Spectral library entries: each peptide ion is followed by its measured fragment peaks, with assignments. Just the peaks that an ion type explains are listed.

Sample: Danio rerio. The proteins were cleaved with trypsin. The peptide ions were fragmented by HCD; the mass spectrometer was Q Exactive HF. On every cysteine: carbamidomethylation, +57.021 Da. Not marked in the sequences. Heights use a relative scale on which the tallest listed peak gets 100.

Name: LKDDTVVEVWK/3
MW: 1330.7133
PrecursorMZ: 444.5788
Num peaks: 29
129.103 33 y1-H2O
130.087 10 y1-NH3
147.113 26 y1
159.092 45 W immonium
201.124 20 internal TV
229.119 36 internal VE
242.187 9 b2
278.142 8 b5-H2O²⁺
286.156 10 internal VW
314.099 8 internal DDT-H2O
315.182 9 y2-H2O
316.166 11 y2-NH3
328.187 24 internal VVE
330.690 12 y5²⁺
332.110 10 internal DDT
333.193 81 y2
357.212 8 b3
431.178 8 internal DDTV
432.262 46 y3
460.203 10 internal KDDT
472.241 12 b4
543.294 23 y4-H2O
555.278 32 b5-H2O
561.304 82 y4
573.289 42 b5
644.360 7 a6
654.348 17 b6-H2O
660.373 100 y5
672.358 43 b6
Assignment confidence: 99%

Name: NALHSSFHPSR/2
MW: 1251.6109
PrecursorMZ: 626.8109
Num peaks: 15
110.072 62 H immonium
158.093 22 a2
175.119 33 y1
186.088 35 b2
299.172 22 b3
359.205 37 y3
436.232 17 b4
477.730 56 y8²⁺
496.263 18 y4
534.272 32 y9²⁺
617.809 18 p-H2O²⁺
618.305 23 p-NH3²⁺
730.361 32 y6
817.397 100 y7
954.456 76 y8
Assignment confidence: 99%

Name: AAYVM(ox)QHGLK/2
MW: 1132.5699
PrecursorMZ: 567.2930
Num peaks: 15
110.072 36 H immonium
115.087 26 a2
129.103 36 y1-H2O
130.087 14 y1-NH3
136.076 100 Y immonium
143.082 16 b2
147.113 31 y1
306.146 24 b3
317.220 12 y3
454.276 12 y4
496.256 15 y8²⁺
665.376 28 y6-CH4SO
729.373 32 y6
828.448 28 y7
927.505 14 y8-CH4SO
Assignment confidence: 99%

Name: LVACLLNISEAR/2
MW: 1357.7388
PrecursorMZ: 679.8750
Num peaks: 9
175.119 62 y1
185.165 100 a2
213.161 64 b2
246.156 28 y2
462.231 31 y4
575.310 28 y5
802.444 66 y7
915.527 50 y8
1146.594 96 y10
Assignment confidence: 99%